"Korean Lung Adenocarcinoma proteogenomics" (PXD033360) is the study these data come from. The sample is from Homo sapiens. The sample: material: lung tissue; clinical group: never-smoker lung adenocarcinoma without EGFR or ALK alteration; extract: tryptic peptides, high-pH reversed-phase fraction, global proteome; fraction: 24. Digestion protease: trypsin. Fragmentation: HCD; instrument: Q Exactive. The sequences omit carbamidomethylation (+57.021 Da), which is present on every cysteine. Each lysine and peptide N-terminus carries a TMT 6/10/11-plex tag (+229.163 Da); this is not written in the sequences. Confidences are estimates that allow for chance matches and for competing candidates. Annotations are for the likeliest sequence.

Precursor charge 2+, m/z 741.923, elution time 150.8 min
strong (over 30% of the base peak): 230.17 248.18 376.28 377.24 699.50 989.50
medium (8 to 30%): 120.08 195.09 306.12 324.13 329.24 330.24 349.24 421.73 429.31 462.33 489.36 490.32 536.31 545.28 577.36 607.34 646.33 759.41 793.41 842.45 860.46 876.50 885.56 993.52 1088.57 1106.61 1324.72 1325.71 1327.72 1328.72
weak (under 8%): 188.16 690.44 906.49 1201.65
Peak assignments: 376.28 y1 +K; 536.31 y2 +C; 607.34 y3 +A; 793.41 y5 +GE; 906.49 y6 +L; 993.52 y7 +S; 1106.61 y8 +I; 377.24 b1 +F; 490.32 b2 +I; 577.36 b3 +S; 690.44 b4 +L; 876.50 b6 +GE; 349.24 a1; 462.33 a2; 120.08 Imm-F; 230.17 whole tag
Interpretation: FISLGEACK (99%)
Mods: only the fixed ones
Formula: C61[13C]8H113N13[15N]2O18S
Calculated mass: 1481.8318 Da
Matched intensity: 50%
Cleavages seen: 7 of 8
Order not shown by the fragments: G5-E6